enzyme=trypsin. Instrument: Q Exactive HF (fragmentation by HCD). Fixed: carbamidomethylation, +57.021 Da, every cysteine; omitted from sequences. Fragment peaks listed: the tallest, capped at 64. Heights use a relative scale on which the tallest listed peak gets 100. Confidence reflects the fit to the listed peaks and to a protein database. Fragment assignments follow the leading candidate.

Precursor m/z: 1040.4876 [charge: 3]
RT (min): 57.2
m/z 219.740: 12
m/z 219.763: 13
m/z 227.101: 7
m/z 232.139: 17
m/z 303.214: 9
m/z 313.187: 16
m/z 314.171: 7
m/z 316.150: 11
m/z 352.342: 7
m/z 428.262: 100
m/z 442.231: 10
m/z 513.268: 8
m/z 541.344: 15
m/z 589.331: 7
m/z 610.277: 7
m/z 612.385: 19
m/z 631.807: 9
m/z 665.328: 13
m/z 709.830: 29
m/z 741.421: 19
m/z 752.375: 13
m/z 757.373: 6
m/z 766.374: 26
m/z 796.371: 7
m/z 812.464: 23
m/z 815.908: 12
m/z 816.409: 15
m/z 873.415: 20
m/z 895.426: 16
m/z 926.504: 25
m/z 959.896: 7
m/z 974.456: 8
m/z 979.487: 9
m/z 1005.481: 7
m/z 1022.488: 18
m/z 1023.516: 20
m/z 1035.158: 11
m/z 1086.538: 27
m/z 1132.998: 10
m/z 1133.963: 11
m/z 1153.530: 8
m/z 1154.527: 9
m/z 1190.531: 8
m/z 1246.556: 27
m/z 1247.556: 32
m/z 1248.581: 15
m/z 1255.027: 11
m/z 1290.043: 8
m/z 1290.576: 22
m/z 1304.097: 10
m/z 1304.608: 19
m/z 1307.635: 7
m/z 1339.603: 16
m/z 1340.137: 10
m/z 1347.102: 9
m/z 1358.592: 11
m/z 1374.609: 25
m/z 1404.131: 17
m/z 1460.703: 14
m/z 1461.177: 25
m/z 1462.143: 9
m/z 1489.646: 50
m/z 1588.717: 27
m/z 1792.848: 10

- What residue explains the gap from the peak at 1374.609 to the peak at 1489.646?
  The difference is 115.037, which corresponds to aspartate (D), residue mass 115.027.

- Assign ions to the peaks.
  232.139 -> y2, 428.262 -> y4, 541.344 -> y5, 612.385 -> y6, 741.421 -> y7, 812.464 -> y8, 926.504 -> y9, 1086.538 -> y10, 1246.556 -> y11, 1374.609 -> y12, 1489.646 -> y13, 1588.717 -> y14, 1247.556 -> y21²⁺, 1304.097 -> y22²⁺, 1339.603 -> y23²⁺, 1404.131 -> y24²⁺, 1460.703 -> y25²⁺, 313.187 -> b3, 442.231 -> b4, 513.268 -> b5, 1153.530 -> b10, 1290.576 -> b11, 709.830 -> b12²⁺, 766.374 -> b13²⁺, 815.908 -> b14²⁺, 873.415 -> b15²⁺, 1290.043 -> b22²⁺, 757.373 -> b13-H2O²⁺, 314.171 -> int. LEA, 816.409 -> b14²⁺ isotope, 1154.527 -> b10 isotope, 1304.608 -> y22²⁺ isotope

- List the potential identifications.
  AQLEALTEHCHQLVDQCCNAEALPVGR
Confidence: firm, 99%
Other possibilities: none close

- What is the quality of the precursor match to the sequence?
  The error is +0.9 ppm relative to the theoretical m/z of 1040.4867.